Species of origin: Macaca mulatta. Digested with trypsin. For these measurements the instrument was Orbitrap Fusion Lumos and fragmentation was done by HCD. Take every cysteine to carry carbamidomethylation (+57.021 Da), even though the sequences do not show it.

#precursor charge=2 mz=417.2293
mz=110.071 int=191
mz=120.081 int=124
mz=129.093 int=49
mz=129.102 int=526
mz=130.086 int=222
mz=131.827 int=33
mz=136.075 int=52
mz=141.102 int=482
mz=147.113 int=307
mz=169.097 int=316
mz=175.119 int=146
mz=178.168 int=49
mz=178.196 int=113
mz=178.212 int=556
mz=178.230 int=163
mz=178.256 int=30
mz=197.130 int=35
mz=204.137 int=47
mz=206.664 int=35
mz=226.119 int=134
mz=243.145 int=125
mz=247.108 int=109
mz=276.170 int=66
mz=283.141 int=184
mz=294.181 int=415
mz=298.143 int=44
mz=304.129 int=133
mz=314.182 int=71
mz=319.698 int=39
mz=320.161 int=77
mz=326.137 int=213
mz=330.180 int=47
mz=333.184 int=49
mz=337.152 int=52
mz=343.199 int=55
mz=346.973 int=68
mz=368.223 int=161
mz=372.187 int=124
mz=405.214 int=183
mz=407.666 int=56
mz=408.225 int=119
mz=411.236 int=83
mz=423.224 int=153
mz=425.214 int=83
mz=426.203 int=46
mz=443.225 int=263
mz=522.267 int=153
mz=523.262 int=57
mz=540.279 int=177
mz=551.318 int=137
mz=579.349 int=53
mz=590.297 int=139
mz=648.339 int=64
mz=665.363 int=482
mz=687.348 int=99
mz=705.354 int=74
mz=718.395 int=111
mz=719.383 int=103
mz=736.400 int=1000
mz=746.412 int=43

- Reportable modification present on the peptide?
  No, nothing to report.

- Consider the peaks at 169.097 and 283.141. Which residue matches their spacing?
  The distance between the peaks is 114.044, which fits the residue mass of asparagine (N), 114.043.

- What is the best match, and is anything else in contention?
  PANKEFK
Conf.: confident, 99%
Close rivals: nothing close

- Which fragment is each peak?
  120.081 (immonium F) | 129.102 (y1-H2O) | 130.086 (y1-NH3) | 141.102 (a2) | 147.113 (y1) | 169.097 (b2) | 243.145 (int(NK)) | 276.170 (y2-H2O) | 283.141 (b3) | 294.181 (y2) | 314.182 (int(ANK)) | 333.184 (y5 2+) | 372.187 (int(NKE)) | 405.214 (y3-H2O) | 408.225 (p-H2O 2+) | 411.236 (b4) | 423.224 (y3) | 443.225 (int(ANKE)) | 522.267 (b5-H2O) | 540.279 (b5) | 551.318 (y4) | 648.339 (y5-NH3) | 665.363 (y5) | 687.348 (b6) | 718.395 (y6-H2O) | 736.400 (y6)

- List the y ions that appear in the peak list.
  y1, y2, y3, y4, y5 and y6.

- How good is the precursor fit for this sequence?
  The expected m/z is 417.2294, making the error -0.3 ppm.

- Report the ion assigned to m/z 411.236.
  m/z: 411.236 | Ion: b4 | Description: the first 4 residues (PANK), charge 1+